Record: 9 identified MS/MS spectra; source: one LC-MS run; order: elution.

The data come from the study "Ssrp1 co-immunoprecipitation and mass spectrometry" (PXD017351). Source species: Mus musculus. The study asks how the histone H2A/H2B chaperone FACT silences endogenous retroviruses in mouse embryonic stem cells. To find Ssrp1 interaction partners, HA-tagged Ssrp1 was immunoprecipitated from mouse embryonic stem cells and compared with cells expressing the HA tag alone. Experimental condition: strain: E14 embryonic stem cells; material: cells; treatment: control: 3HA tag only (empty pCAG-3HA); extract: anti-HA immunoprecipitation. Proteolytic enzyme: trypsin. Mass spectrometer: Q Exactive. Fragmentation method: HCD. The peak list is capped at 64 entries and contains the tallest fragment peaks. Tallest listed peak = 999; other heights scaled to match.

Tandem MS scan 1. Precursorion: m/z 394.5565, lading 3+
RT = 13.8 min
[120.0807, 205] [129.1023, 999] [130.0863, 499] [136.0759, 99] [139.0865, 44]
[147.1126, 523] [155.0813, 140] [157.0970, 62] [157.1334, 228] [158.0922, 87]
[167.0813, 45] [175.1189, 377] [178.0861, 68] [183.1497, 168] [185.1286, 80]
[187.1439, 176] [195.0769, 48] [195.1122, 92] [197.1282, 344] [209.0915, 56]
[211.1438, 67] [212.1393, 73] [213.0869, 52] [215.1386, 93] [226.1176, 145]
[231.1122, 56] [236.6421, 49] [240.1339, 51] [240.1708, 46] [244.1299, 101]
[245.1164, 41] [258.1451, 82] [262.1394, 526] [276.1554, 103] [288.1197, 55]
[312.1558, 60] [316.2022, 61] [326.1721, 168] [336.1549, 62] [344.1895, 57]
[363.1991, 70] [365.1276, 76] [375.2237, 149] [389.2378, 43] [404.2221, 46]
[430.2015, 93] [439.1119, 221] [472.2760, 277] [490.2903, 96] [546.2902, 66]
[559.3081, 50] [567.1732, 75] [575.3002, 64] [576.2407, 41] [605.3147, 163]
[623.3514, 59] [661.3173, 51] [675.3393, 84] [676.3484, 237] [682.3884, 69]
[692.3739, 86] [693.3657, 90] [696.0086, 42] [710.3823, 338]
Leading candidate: SPSPNVKPVEK
Assignment confidence: 90%
Formula: C52H88N14O17; From protein: BCLAF1 and THRAP3 family member 3 (Bclaf3, A2AG58); Location: 78-88; Organism: Mus musculus
Annotation: 129.1023 -> y1-H2O, 130.0863 -> y1-NH3, 147.1126 -> y1, 157.0970 -> a2, 167.0813 -> b2-H2O, 236.6421 -> y4++, 244.1299 -> a3, 258.1451 -> y2-H2O, 276.1554 -> y2, 326.1721 -> internal PVE, 375.2237 -> y3, 404.2221 -> b8++, 472.2760 -> y4, 623.3514 -> internal PSPNVK, 682.3884 -> a7, 692.3739 -> b7-H2O, 710.3823 -> b7

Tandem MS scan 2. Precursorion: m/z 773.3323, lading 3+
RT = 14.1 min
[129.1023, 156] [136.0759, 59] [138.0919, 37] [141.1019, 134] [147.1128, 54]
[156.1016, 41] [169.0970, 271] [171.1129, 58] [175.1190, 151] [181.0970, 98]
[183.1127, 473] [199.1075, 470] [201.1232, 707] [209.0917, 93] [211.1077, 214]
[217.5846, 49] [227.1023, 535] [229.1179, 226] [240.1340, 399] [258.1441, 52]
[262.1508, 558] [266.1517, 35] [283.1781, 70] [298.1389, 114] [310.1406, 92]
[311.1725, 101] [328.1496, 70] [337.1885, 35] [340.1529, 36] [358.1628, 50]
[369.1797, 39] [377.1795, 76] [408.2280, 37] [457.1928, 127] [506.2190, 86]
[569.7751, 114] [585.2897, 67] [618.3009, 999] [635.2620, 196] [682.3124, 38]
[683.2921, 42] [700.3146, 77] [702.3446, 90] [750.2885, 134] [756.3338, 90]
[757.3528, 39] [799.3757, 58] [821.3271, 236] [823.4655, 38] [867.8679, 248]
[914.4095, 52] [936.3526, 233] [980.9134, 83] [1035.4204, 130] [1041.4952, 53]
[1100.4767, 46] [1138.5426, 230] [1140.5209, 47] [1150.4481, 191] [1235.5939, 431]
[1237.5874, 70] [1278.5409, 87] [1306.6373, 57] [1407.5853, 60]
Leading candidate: EVEPEPTEEKDVDADEEDSR
Assignment confidence: 99%
Formula: C93H144N24O45; From protein: Eukaryotic translation initiation factor 2 subunit 2 (Eif2s2, Q99L45); Location: 43-62; Organism: Mus musculus
Annotation: 175.1190 -> y1, 201.1232 -> a2, 211.1077 -> b2-H2O, 229.1179 -> b2, 262.1508 -> y2, 310.1406 -> internal EPT-H2O, 328.1496 -> internal EPT, 340.1529 -> b3-H2O, 358.1628 -> b3, 377.1795 -> y3, 457.1928 -> internal EPTE, 506.2190 -> y4, 585.2897 -> internal PTEEK, 635.2620 -> y5, 683.2921 -> internal PEPTEE, 700.3146 -> internal PTEEKD, 750.2885 -> y6, 821.3271 -> y7, 867.8679 -> y15++, 936.3526 -> y8, 980.9134 -> y17++, 1035.4204 -> y9, 1150.4481 -> y10, 1278.5409 -> y11, 1407.5853 -> y12

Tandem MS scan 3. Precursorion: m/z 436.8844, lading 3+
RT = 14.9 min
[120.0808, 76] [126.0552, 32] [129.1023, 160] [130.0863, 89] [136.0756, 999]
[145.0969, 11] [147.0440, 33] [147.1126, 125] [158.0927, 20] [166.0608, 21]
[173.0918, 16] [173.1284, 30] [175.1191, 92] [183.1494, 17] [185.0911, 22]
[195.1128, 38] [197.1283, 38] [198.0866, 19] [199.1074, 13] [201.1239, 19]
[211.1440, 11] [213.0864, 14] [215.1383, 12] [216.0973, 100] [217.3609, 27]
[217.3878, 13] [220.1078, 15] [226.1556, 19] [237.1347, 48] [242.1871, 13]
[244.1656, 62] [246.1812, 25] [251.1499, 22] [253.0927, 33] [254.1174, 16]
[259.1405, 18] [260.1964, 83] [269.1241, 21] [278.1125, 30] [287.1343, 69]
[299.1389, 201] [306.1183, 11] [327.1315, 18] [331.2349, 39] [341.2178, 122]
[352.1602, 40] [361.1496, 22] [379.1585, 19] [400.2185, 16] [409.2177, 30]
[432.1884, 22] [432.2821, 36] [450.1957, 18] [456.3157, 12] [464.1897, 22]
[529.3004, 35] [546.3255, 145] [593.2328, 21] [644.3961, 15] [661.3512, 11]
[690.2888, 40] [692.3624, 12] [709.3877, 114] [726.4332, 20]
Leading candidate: LHTGPLPEQC[+58.0055]R
Assignment confidence: 90%
From protein: Mediator of RNA polymerase II transcription subunit 19 (Med19, Q8C1S0); Location: 154-164; Organism: Mus musculus
Annotation: 158.0927 -> y1-NH3, 175.1191 -> y1, 251.1499 -> b2, 409.2177 -> b4, 464.1897 -> y3, 593.2328 -> y4, 690.2888 -> y5

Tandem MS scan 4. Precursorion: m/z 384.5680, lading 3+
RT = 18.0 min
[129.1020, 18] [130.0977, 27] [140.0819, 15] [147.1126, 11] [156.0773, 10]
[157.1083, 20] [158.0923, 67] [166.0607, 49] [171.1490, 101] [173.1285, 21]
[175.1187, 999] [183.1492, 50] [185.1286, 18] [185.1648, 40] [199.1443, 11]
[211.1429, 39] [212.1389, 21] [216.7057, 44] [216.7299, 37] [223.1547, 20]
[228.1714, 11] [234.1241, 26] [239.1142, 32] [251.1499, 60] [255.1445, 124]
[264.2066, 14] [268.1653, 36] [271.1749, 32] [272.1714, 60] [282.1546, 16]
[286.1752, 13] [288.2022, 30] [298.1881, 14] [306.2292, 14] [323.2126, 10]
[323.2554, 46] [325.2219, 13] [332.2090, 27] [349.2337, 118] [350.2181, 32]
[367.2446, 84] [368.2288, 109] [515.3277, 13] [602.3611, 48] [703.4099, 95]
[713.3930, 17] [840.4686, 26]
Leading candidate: VVIHTSNLIR
Assignment confidence: 99%
Formula: C51H90N16O14; From protein: Tyrosyl-DNA phosphodiesterase 1 (Tdp1, Q8BJ37); Location: 278-287; Organism: Mus musculus
Annotation: 157.1083 -> y1-H2O, 158.0923 -> y1-NH3, 171.1490 -> a2, 175.1187 -> y1, 199.1443 -> b2, 223.1547 -> internal IH-CO, 239.1142 -> internal HT, 251.1499 -> internal IH, 271.1749 -> y2-NH3, 288.2022 -> y2, 350.2181 -> internal VIH, 515.3277 -> y4, 602.3611 -> y5, 703.4099 -> y6, 840.4686 -> y7

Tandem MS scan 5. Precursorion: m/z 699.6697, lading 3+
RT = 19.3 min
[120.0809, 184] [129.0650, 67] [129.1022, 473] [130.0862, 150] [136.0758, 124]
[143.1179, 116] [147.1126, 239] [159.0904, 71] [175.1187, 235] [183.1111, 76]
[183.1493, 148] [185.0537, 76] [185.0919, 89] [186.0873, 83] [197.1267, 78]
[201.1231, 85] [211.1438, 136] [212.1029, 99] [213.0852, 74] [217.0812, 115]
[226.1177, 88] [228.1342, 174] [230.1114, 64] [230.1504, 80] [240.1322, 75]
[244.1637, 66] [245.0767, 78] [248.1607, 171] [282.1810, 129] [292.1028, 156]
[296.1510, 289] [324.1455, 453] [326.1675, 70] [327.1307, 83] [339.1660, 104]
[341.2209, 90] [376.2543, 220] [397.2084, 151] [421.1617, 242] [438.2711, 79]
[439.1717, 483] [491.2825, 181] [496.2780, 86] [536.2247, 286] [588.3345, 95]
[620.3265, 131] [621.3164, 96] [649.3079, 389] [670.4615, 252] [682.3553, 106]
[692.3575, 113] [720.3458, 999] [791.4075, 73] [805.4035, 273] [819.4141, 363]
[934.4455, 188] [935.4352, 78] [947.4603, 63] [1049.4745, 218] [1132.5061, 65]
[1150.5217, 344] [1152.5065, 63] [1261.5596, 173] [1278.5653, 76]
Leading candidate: HWDPLAVQTDEGQEDKTK
Assignment confidence: 99%
Formula: C90H137N25O33; From protein: Breast cancer anti-estrogen resistance protein 3 homolog (Bcar3, Q9QZK2); Location: 481-498; Organism: Mus musculus
Annotation: 129.1022 -> y1-H2O, 130.0862 -> y1-NH3, 147.1126 -> y1, 159.0904 -> imm W, 183.1493 -> internal PL-CO, 185.0919 -> internal DP-CO, 186.0873 -> internal GQ, 211.1438 -> internal PL, 212.1029 -> internal QT-H2O, 213.0852 -> internal DP, 217.0812 -> internal TD, 228.1342 -> internal VQ, 230.1114 -> internal QT, 230.1504 -> y2-H2O, 245.0767 -> internal DE, 248.1607 -> y2, 282.1810 -> internal PLA, 296.1510 -> a2, 324.1455 -> b2, 376.2543 -> y3, 397.2084 -> internal DPLA, 421.1617 -> b3-H2O, 439.1717 -> b3, 491.2825 -> y4, 536.2247 -> b4, 620.3265 -> y5, 621.3164 -> a5, 649.3079 -> b5, 720.3458 -> b6, 805.4035 -> y7, 819.4141 -> b7, 934.4455 -> y8, 1049.4745 -> y9, 1132.5061 -> y10-H2O, 1150.5217 -> y10, 1261.5596 -> y11-NH3

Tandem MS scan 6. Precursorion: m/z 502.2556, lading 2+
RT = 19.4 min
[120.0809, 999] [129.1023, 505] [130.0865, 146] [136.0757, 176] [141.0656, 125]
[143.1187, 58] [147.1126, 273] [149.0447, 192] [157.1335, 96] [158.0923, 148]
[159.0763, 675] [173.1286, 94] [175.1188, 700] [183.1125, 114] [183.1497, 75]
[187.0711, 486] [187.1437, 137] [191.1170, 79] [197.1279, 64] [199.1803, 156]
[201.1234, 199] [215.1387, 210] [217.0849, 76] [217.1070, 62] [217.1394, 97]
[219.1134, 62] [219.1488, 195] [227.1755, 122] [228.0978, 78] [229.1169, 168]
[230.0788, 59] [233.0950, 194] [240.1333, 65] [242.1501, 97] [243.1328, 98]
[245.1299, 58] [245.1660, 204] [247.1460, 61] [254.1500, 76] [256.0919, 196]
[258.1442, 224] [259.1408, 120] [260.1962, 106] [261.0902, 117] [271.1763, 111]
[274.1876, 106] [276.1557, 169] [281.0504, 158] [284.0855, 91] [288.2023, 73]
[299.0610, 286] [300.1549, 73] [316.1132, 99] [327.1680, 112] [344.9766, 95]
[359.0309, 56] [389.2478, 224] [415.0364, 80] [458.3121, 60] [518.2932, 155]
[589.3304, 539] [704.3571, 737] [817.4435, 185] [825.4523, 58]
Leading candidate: DALDAELTR
Assignment confidence: 99%
Formula: C41H70N12O17; From protein: Centrobin (Cntrob, Q8CB62); Location: 183-191; Organism: Mus musculus
Annotation: 158.0923 -> y1-NH3, 159.0763 -> a2, 175.1188 -> y1, 187.0711 -> b2, 259.1408 -> y2-NH3, 300.1549 -> b3, 316.1132 -> internal DAE, 389.2478 -> y3, 518.2932 -> y4, 589.3304 -> y5, 704.3571 -> y6, 817.4435 -> y7

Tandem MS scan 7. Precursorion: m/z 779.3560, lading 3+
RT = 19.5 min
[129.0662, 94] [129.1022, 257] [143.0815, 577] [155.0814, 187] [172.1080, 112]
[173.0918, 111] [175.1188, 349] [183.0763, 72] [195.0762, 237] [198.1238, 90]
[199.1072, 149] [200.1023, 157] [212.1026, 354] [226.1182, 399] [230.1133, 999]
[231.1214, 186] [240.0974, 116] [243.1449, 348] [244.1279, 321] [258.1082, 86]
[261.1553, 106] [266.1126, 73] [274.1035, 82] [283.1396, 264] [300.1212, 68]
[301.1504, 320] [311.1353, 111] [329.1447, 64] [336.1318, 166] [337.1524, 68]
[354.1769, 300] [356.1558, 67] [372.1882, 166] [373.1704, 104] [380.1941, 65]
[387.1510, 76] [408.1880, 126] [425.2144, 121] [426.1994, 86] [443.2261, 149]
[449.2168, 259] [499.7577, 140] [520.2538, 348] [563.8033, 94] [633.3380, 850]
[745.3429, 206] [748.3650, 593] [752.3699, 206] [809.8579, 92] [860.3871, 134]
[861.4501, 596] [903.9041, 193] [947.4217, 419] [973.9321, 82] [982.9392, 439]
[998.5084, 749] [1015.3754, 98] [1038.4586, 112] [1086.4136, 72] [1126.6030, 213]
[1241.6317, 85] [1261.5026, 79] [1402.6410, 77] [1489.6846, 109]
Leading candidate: AATQASSTESC[+58.0055]DKHLDLALC[+58.0055]R
Assignment confidence: 90%
From protein: Lamina-associated polypeptide 2, isoforms alpha/zeta (Tmpo, Q61033); Location: 550-570; Organism: Mus musculus
Annotation: 143.0815 -> b2, 155.0814 -> internal AT-H2O, 172.1080 -> internal QA-CO, 173.0918 -> internal AT, 175.1188 -> y1, 200.1023 -> internal QA, 212.1026 -> internal TQ-H2O, 226.1182 -> b3-H2O, 230.1133 -> internal TQ, 244.1279 -> b3, 283.1396 -> internal ATQ-H2O, 301.1504 -> internal ATQ, 336.1318 -> y2, 354.1769 -> b4-H2O, 372.1882 -> b4, 425.2144 -> b5-H2O, 426.1994 -> b5-NH3, 443.2261 -> b5, 449.2168 -> y3, 499.7577 -> y8++, 520.2538 -> y4, 563.8033 -> y9++, 633.3380 -> y5, 745.3429 -> y12++, 748.3650 -> y6, 809.8579 -> y13++, 860.3871 -> y14++, 861.4501 -> y7, 903.9041 -> y15++, 947.4217 -> y16++, 973.9321 -> y17-H2O++, 982.9392 -> y17++, 998.5084 -> y8, 1038.4586 -> y18-NH3++, 1126.6030 -> y9, 1241.6317 -> y10, 1402.6410 -> y11, 1489.6846 -> y12

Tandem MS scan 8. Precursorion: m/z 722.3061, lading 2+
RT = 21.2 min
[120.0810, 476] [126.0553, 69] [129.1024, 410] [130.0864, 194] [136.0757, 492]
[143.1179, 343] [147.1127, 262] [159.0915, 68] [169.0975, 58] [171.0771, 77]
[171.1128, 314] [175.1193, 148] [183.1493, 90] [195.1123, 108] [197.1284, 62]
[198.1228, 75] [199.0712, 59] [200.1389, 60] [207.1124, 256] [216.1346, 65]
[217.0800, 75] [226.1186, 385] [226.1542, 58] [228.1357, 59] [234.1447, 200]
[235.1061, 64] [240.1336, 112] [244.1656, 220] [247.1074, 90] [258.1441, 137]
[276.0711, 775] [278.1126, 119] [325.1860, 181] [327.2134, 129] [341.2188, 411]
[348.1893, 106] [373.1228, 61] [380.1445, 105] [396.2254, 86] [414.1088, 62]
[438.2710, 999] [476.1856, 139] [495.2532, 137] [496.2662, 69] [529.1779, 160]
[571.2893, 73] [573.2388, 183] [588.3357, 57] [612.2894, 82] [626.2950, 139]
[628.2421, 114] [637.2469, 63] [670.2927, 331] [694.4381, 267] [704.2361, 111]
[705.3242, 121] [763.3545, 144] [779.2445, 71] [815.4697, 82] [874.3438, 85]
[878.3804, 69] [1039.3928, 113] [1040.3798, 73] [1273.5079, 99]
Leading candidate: VASFC[+58.0055]DHMFNSK
Assignment confidence: 90%
Annotation: 120.0810 -> imm F, 129.1024 -> y1-H2O, 130.0864 -> y1-NH3, 143.1179 -> a2, 147.1127 -> y1, 171.1128 -> b2, 216.1346 -> y2-H2O, 234.1447 -> y2, 240.1336 -> b3-H2O, 258.1441 -> b3, 348.1893 -> y3, 414.1088 -> internal C[+58.0055]DH, 495.2532 -> y4, 626.2950 -> y5, 628.2421 -> y10-H2O++, 637.2469 -> y10++, 763.3545 -> y6, 878.3804 -> y7, 1039.3928 -> y8, 1273.5079 -> y10

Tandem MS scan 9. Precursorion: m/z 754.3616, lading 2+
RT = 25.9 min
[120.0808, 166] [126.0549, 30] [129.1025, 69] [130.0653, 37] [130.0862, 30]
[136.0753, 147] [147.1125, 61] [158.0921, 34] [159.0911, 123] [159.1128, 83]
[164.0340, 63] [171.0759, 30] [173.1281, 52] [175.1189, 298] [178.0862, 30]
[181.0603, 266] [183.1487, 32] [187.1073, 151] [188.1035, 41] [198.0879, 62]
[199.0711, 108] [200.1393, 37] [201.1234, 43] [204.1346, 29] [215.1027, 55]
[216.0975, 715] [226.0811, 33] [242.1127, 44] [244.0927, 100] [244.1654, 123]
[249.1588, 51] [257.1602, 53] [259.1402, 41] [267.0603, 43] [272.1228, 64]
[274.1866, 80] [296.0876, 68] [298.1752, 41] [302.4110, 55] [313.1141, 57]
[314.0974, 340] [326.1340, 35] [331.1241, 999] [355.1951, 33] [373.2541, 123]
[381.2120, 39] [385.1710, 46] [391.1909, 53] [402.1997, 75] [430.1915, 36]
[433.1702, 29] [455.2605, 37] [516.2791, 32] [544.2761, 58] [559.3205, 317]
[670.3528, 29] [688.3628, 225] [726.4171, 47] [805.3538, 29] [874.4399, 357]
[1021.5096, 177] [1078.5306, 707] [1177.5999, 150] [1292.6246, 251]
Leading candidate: SQDVGFWEGEVVR
Assignment confidence: 99%
Formula: C67H98N18O22; From protein: LIM domain and actin-binding protein 1 (Lima1, Q9ERG0); Location: 720-732; Organism: Mus musculus
Annotation: 120.0808 -> imm F, 158.0921 -> y1-NH3, 159.0911 -> imm W, 175.1189 -> y1, 187.1073 -> internal DV-CO, 188.1035 -> a2, 198.0879 -> b2-H2O, 199.0711 -> b2-NH3, 215.1027 -> internal DV, 216.0975 -> b2, 244.0927 -> internal QD, 257.1602 -> y2-NH3, 272.1228 -> internal DVG, 274.1866 -> y2, 313.1141 -> b3-H2O, 314.0974 -> b3-NH3, 331.1241 -> b3, 373.2541 -> y3, 402.1997 -> a4, 430.1915 -> b4, 559.3205 -> y5, 670.3528 -> y6-H2O, 688.3628 -> y6, 874.4399 -> y7, 1021.5096 -> y8, 1078.5306 -> y9, 1177.5999 -> y10, 1292.6246 -> y11